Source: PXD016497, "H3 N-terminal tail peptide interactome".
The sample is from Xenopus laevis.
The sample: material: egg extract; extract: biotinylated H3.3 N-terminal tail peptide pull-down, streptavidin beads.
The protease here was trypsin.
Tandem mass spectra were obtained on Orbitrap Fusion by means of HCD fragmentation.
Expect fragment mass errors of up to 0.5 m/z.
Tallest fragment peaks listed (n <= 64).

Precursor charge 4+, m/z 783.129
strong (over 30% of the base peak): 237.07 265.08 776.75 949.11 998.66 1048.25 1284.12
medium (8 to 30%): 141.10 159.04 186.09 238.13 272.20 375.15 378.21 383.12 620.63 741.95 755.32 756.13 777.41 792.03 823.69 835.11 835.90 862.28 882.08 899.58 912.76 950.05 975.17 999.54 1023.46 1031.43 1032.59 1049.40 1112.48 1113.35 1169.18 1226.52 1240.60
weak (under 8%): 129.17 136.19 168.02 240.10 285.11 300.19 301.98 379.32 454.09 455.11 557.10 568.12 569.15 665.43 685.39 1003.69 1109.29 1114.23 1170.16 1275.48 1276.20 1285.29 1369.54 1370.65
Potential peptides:
* TYLWDNNQVVVEWLEKHLNEEDEAR	0.99
Backbone bonds with an ion: 15 of 24
Neutral mass: 3128.487 Da
Order not shown by the fragments: T1-Y2, W4-D5, N7-Q8, W13-L14, N19-D22, E23-R25
Ion assignments: 136.19 = immonium Y; 159.04 = immonium W; 237.07 = a2; 265.08 = b2; 375.15 = y3; 378.21 = b3; 685.39 = y11(2+); 741.95 = y12(2+) or y18(3+); 835.11 = y13(2+); 862.28 = y7; 899.58 = y14(2+); 949.11 = y15(2+); 975.17 = y8; 998.66 = y16(2+); 1048.25 = y17(2+); 1112.48 = y9; 1113.35 = y9 13C; 1169.18 = y19(2+); 1226.52 = y20(2+); 1240.60 = y10; 1369.54 = y11